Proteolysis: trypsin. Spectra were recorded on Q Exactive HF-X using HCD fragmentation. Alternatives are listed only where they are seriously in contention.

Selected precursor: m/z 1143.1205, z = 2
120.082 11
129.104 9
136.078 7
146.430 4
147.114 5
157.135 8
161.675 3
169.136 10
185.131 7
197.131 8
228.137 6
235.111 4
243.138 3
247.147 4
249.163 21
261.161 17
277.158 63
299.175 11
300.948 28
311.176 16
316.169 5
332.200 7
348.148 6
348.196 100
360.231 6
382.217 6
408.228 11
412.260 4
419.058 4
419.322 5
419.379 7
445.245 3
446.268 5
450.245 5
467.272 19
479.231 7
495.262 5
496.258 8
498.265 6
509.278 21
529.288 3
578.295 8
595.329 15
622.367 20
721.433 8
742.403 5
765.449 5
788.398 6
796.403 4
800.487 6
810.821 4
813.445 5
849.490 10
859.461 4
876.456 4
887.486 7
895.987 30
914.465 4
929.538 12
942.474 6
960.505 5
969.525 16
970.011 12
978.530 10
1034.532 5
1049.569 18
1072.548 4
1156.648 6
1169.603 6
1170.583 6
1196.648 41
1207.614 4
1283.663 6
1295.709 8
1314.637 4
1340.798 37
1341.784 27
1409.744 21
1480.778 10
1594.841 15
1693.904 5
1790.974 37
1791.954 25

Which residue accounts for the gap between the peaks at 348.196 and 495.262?
The observed gap, 147.066, agrees with the residue mass of phenylalanine (F), 147.068.

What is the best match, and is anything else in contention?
{"LYAFPVNANVFAEQVLTFNK": "high"}

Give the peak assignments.
348.196: b3, 277.158: b2, 1196.648: y10, 1790.974: y16, 895.987: y16 2+, 1409.744: y12, 249.163: a2, 509.278: y4, 622.367: y5, 467.272: a4, 1049.569: y9, 261.161: y2, 311.176: PVN internal, 969.525: y17 2+, 595.329: PVNANV internal, 1594.841: y14, 120.082: imm. F, 408.228: y3, 978.530: y8, 169.136: PV-CO internal, 849.490: y7, 1480.778: y13, 129.104: y1-H2O, 197.131: PV internal, 1295.709: y11, 721.433: y6, 496.258: PVNAN internal, 136.078: imm. Y, 479.231: YAFP internal, 887.486: y16-NH3 2+, 228.137: QV internal, 788.398: b7-NH3, 1693.904: y15, 147.114: y1, 960.505: y8-H2O, 495.262: b4, 316.169: AFP internal, 1072.548: b10-NH3, 876.456: b8, 235.111: YA internal, 247.147: VF internal